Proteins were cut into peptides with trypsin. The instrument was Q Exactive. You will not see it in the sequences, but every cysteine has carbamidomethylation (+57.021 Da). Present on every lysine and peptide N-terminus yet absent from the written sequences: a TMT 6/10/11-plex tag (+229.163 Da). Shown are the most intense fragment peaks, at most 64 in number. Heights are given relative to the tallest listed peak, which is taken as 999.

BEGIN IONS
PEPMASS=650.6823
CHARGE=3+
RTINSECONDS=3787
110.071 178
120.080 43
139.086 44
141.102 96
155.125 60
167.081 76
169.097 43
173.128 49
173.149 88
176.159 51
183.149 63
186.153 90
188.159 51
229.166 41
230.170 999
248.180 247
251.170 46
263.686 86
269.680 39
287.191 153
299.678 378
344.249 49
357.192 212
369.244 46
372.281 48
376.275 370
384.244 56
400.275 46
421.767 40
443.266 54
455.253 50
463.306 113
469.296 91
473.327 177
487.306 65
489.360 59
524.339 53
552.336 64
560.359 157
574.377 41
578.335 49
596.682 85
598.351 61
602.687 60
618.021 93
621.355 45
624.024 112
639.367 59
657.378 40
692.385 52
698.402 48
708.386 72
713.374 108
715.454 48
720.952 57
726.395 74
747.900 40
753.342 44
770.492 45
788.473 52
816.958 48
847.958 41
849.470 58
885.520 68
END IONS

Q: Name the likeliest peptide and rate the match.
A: GIS[+79.9663]PMNRPPLSDK
Conf.: 99%
Alternative assignments: nothing close

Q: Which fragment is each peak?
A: 376.275 = y1, 578.335 = y3, 788.473 = y5, 885.520 = y6, 443.266 = y6 2+, 692.385 = y10 2+, 287.191 = b1, 400.275 = b2, 469.296 = b3-H3PO4, 372.281 = a2, 618.021 = prec-H3PO4 3+, 230.170 = tag ion